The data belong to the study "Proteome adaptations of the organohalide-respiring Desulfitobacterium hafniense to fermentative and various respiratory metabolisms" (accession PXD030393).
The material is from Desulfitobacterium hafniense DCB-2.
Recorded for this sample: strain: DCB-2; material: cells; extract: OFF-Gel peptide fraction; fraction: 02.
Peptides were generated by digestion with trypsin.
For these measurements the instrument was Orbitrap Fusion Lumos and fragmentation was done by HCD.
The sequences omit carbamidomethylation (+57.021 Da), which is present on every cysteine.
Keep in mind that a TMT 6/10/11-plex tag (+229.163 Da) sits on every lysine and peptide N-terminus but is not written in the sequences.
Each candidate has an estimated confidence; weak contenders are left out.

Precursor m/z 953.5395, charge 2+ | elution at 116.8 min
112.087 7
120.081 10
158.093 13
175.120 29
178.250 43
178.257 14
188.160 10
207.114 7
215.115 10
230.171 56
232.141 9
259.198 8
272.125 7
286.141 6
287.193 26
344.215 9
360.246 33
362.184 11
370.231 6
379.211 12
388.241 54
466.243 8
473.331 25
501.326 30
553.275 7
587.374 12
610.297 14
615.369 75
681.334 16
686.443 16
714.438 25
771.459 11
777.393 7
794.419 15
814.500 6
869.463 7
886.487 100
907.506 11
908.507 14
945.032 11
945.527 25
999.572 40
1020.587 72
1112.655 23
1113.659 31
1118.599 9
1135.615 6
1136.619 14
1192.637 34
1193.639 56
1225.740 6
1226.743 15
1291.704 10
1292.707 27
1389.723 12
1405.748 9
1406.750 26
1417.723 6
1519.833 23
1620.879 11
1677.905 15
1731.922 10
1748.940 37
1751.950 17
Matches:
  GTLNVGDIILAGSSFGR (prob. 0.99)
Modified residues: only the fixed ones
Cleavages seen: 16 of 16
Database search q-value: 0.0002
Protein: Translation initiation factor IF-2 (infB, Q24UI6)
Taxon: Desulfitobacterium hafniense
Order taken from the database: none
Interpreted peaks: 175.120 y1, 232.141 y2, 379.211 y3, 466.243 y4, 553.275 y5, 610.297 y6, 681.334 y7, 794.419 y8, 907.506 y9, 1020.587 y10, 1135.615 y11, 1192.637 y12, 1291.704 y13, 1405.748 y14, 287.193 b1, 388.241 b2, 501.326 b3, 615.369 b4, 714.438 b5, 771.459 b6, 886.487 b7, 999.572 b8, 1112.655 b9, 1225.740 b10, 158.093 y1-NH3, 215.115 y2-NH3, 362.184 y3-NH3, 777.393 y8-NH3, 370.231 b2-H2O, 869.463 b7-NH3, 259.198 a1, 360.246 a2, 473.331 a3, 587.374 a4, 686.443 a5, 945.032 parent-NH3(2+), 272.125 int. VGD, 286.141 int. GDI, 112.087 immonium R-NH3, 120.081 immonium F, 230.171 cleaved tag, 945.527 parent-NH3(2+) iso1, 1113.659 b9 iso1